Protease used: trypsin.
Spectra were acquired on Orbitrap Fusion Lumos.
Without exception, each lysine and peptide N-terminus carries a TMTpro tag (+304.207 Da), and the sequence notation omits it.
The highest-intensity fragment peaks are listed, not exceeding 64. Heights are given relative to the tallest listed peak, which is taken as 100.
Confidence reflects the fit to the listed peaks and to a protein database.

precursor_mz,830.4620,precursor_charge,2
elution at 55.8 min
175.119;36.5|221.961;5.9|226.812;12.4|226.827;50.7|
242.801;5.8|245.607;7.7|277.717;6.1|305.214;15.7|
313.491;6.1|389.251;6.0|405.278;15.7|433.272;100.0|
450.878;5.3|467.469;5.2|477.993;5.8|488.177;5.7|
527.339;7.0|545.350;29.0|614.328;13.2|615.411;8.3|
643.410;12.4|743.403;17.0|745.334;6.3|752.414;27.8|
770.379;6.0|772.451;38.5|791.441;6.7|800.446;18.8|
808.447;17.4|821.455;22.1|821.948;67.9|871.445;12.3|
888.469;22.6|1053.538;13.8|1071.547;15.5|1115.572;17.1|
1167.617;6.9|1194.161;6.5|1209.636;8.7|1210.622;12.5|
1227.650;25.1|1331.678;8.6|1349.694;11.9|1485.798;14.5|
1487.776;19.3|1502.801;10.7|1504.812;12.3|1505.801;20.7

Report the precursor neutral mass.
Take the m/z, subtract 1.00728, multiply what remains by 2, and you get 1658.909 Da.

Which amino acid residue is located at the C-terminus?
Arginine (R).

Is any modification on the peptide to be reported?
No, none to report.

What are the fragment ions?
175.119 (y1), 305.214 (whole tag), 405.278 (a1), 433.272 (b1), 527.339 (y4-H2O), 545.350 (y4), 614.328 (y10++), 615.411 (a3), 643.410 (b3), 743.403 (b10++), 772.451 (b4), 821.455 (parent-H2O++), 821.948 (parent-NH3++), 871.445 (y7-NH3), 888.469 (y7), 1115.572 (b7), 1209.636 (y10-H2O), 1227.650 (y10), 1485.798 (b10)

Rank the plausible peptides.
QPLEPMDITRR - 0.95

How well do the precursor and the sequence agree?
Calculated m/z: 830.4622; error: -0.3 ppm.

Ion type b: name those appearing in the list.
b1, b3, b4, b7 and b10.

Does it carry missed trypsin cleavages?
1 found, after R10.